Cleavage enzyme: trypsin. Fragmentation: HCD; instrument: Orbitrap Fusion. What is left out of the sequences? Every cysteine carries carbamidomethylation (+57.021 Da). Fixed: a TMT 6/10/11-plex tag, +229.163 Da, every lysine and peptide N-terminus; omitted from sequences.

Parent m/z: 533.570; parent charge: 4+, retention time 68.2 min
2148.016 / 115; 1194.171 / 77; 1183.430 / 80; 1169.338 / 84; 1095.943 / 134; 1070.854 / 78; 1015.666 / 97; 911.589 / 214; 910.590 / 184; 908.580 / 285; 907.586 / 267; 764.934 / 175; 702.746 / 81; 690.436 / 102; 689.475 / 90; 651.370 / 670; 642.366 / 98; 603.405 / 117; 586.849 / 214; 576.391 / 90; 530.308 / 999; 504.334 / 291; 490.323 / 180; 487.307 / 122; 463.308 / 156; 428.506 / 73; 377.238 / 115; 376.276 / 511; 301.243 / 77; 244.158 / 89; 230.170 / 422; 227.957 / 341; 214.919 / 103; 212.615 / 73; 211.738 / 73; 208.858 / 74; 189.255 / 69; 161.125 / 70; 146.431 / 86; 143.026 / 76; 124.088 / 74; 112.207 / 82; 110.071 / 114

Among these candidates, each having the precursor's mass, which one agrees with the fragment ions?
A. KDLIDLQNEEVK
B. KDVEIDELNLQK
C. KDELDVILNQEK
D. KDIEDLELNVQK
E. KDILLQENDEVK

D fits best. Match counts for b and y ions: 1 for A, 3 for B, 3 for C, 7 for D and 1 for E.

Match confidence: 99%
Assigned peaks: 376.28 = y1, 504.33 = y2, 603.41 = y3, 530.31 = b5^2+, 586.85 = b6^2+, 651.37 = b7^2+, 764.93 = b9^2+, 487.31 = y2-NH3, 244.16 = y2-NH3^2+, 642.37 = b7-H2O^2+, 230.17 = tag ion